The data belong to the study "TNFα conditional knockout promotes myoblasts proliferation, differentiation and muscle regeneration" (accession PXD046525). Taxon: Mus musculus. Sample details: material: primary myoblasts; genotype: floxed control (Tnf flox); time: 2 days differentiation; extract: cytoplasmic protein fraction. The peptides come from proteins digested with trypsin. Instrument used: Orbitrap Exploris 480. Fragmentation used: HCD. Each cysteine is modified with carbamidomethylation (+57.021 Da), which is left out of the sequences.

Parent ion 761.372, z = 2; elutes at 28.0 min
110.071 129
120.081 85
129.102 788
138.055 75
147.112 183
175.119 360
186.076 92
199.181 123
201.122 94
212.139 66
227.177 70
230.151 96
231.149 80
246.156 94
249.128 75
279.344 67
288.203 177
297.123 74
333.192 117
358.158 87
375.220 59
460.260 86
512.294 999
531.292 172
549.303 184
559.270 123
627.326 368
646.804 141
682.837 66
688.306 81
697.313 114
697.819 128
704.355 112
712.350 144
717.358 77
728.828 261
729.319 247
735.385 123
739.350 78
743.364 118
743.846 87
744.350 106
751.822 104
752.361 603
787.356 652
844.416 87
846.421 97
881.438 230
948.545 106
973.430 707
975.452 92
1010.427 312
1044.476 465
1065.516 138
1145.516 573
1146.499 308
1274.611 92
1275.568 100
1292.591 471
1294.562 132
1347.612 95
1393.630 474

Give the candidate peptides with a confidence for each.
KTFTAWCN[+0.9840]SHLR
Estimated confidence: 0.90

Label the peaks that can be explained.
512.294 [y4], 973.430 [y7], 787.356 [y6], 752.361 [parent-H2O++], 1145.516 [y9], 1393.630 [y11], 1292.591 [y10], 1044.476 [y8], 627.326 [y5], 175.119 [y1], 1010.427 [b8], 549.303 [b5], 288.203 [y2], 531.292 [b5-H2O], 646.804 [y10++], 110.071 [imm(H)], 697.819 [y11++ isotope], 735.385 [b6], 697.313 [y11++], 1275.568 [y10-NH3], 230.151 [b2], 1347.612 [b11], 460.260 [b4-H2O], 120.081 [imm(F)], 688.306 [y11-H2O++], 717.358 [b6-H2O], 212.139 [b2-H2O]

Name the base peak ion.
For m/z 512.294, the assignment is y4: the last 4 residues (SHLR), charge 1+.

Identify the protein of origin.
Alpha-actinin-1 (Actn1, Q7TPR4), residues 35 to 46 (shared; other genes: 3).

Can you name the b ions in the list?
b2, b5, b6, b8 and b11.